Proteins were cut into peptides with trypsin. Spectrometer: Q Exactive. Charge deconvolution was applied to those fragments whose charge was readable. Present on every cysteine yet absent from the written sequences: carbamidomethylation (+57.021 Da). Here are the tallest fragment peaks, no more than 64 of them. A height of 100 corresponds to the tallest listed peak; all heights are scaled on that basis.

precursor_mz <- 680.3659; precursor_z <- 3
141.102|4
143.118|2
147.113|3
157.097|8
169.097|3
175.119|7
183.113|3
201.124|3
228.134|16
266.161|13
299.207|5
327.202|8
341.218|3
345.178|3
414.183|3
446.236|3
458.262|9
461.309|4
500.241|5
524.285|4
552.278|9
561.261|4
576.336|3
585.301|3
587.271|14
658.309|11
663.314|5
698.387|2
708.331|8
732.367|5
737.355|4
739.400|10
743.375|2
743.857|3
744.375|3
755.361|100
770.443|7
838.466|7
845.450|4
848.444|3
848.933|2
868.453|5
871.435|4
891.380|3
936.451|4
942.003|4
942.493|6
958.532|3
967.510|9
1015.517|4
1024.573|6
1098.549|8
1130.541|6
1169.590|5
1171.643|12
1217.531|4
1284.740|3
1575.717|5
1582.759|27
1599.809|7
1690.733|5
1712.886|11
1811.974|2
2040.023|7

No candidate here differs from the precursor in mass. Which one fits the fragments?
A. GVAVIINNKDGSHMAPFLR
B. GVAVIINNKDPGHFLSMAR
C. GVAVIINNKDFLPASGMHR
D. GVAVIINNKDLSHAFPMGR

Answer: C
In terms of matched b and y ions, the counts are 12 for A, 12 for B, 19 for C and 12 for D.

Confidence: secure
Annotated peaks: 141.102: int. PA-CO, 157.097: b2, 169.097: int. PA, 175.119: y1, 228.134: b3, 299.207: a4, 327.202: b4, 341.218: int. IIN, 500.241: y4, 587.271: y5, 658.309: y6, 737.355: y7-H2O, 743.857: y13 2+, 755.361: y7, 848.444: y15-NH3 2+, 868.453: y8, 942.003: y17 2+, 1015.517: y9, 1024.573: b10, 1130.541: y10, 1171.643: b11, 1284.740: b12, 1599.809: y14, 1712.886: y15, 1811.974: y16